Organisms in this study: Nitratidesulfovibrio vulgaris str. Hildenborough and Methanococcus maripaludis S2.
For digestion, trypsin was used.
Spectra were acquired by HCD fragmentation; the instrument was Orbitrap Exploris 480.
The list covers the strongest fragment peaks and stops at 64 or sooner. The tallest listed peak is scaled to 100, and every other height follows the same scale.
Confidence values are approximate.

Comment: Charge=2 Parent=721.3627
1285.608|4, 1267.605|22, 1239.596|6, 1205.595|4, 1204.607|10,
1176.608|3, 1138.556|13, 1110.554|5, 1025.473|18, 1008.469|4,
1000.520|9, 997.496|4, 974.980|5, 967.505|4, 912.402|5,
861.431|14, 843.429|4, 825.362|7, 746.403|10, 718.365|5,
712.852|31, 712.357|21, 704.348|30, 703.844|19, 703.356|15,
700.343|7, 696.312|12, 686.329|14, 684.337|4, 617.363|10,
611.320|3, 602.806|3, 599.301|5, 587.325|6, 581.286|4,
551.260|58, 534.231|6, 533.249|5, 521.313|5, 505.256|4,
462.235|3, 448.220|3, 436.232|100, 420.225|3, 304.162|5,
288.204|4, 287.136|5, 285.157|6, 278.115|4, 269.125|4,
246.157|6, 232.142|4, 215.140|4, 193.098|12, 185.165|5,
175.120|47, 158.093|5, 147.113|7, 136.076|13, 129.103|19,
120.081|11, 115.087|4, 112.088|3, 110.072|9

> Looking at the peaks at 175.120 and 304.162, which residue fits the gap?
The observed gap, 129.042, agrees with the residue mass of glutamate (E), 129.043.

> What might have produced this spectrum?
GYGFRDESLIER
Chance of being right: 99%
Alternative assignments: none

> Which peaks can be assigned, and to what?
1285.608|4 [unknown], 1267.605|22 [b11+], 1239.596|6 [unknown], 1205.595|4 [unknown], 1204.607|10 [y10-NH3+],
1176.608|3 [unknown], 1138.556|13 [b10+], 1110.554|5 [unknown], 1025.473|18 [b9+], 1008.469|4 [unknown],
1000.520|9 [y8-NH3+], 997.496|4 [unknown], 974.980|5 [unknown], 967.505|4 [unknown], 912.402|5 [b8+],
861.431|14 [y7+], 843.429|4 [y7-H2O+], 825.362|7 [b7+], 746.403|10 [y6+], 718.365|5 [unknown],
712.852|31 [precursor-NH3++], 712.357|21 [precursor-H2O++], 704.348|30 [unknown], 703.844|19 [unknown], 703.356|15 [unknown],
700.343|7 [unknown], 696.312|12 [b6+], 686.329|14 [unknown], 684.337|4 [y11-NH3++], 617.363|10 [y5+],
611.320|3 [y10++], 602.806|3 [y10-NH3++], 599.301|5 [unknown], 587.325|6 [unknown], 581.286|4 [b5+],
551.260|58 [unknown], 534.231|6 [unknown], 533.249|5 [unknown], 521.313|5 [unknown], 505.256|4 [unknown],
462.235|3 [unknown], 448.220|3 [unknown], 436.232|100 [unknown], 420.225|3 [unknown], 304.162|5 [y2+],
288.204|4 [unknown], 287.136|5 [y2-NH3+], 285.157|6 [unknown], 278.115|4 [b3+], 269.125|4 [unknown],
246.157|6 [unknown], 232.142|4 [unknown], 215.140|4 [unknown], 193.098|12 [a2+], 185.165|5 [unknown],
175.120|47 [y1+], 158.093|5 [y1-NH3+], 147.113|7 [unknown], 136.076|13 [imm(Y)], 129.103|19 [unknown],
120.081|11 [imm(F)], 115.087|4 [unknown], 112.088|3 [imm(R-NH3)], 110.072|9 [unknown]

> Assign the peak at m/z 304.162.
m/z: 304.162 | Ion: y2+ | Description: the last 2 residues (ER), charge 1+

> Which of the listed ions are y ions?
y1, y2, y5, y6, y7 and y10.

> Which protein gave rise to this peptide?
Peptidyl-prolyl cis-trans isomerase (MMP1190, Q6LY03, Methanococcus maripaludis), residues 80 to 91.